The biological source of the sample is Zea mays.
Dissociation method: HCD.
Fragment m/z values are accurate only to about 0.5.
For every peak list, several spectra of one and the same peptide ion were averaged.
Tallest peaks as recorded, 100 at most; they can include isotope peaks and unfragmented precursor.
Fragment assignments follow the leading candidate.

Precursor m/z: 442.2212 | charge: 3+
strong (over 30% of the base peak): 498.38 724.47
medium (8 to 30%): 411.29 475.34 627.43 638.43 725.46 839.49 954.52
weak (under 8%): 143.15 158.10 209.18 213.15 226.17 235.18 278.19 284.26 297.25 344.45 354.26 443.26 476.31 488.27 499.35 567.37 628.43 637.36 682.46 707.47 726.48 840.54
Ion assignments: y3 at 411.29, y4 at 498.38, y5 at 627.43, y6 at 724.47, y7 at 839.49, y8 at 954.52, y1-NH3 at 158.10, y6-NH3 at 707.47, y4 isotope at 499.35, y5 isotope at 628.43, y6 isotope at 725.46, y7 isotope at 840.54
Candidates:
* ITGVDDPESVHR: 99%
Elemental formula: C55H89N17O21; Monoisotopic mass: 1323.6419 Da; Bond coverage: 6 of 11